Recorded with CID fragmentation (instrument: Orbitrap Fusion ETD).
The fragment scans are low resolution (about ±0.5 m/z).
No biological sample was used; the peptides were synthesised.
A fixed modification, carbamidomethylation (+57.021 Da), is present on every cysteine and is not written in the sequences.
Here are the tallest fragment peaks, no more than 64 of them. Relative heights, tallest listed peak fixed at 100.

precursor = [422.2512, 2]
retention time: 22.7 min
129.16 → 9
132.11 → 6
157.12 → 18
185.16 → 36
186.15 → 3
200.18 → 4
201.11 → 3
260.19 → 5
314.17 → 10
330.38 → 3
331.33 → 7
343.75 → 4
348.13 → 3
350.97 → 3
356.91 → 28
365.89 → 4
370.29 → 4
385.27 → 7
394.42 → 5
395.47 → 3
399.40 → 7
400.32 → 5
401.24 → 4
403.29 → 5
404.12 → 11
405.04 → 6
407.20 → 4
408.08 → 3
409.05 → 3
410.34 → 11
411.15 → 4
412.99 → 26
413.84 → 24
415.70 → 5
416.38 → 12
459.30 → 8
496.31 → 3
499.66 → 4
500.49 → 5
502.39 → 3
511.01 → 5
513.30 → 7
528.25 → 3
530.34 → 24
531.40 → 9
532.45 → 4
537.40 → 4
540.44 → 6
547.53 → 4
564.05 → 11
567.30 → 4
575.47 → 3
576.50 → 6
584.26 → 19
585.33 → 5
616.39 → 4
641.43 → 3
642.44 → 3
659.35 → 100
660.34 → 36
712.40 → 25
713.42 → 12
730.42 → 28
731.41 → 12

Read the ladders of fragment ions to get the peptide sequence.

The neutral mass is 842.488 Da for the 2+ precursor at m/z 422.2512.

y ladder, starting at 19.018 for water plus a proton, read from the C-terminus:
y1 132.11: +113.09 = L/I
y2 260.19: +128.08 = K/Q
y3 331.33: +71.14 = A
y4 459.30: +127.97 = K/Q
y5 530.34: +71.04 = A
y6 659.35: +129.01 = E
y7 730.42: +71.07 = A
Gap from the last y ion to MH+: 113.08 = L/I

b ions read from the N-terminal end; the starting point is a proton (1.007):
b2 185.16: +184.15 = a gap that may be A + L/I, or P + S (this step gives no order)
b3 314.17: +129.01 = E
b4 385.27: +71.10 = A
b6 584.26: +198.99 = a gap that may be A + K/Q (this step gives no order)
b7 712.40: +128.14 = K/Q
From the final b ion to the whole peptide (MH+ minus water): 113.08 = L/I

The sequence assigned to this spectrum is IAEAQAKL, and its computed mass is 842.486 Da. Telling L from I or K from Q takes more than these masses.

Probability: 99%
Assigned peaks: 132.11 [y1], 260.19 [y2], 331.33 [y3], 459.30 [y4], 530.34 [y5], 659.35 [y6], 730.42 [y7], 185.16 [b2], 314.17 [b3], 385.27 [b4], 584.26 [b6], 712.40 [b7], 641.43 [y6-18], 496.31 [b5-17], 567.30 [b6-17], 157.12 [a2], 356.91 [b7(2+) or y7-18(2+)], 531.40 [y5 isotope], 585.33 [b6 isotope], 660.34 [y6 isotope], 731.41 [y7 isotope]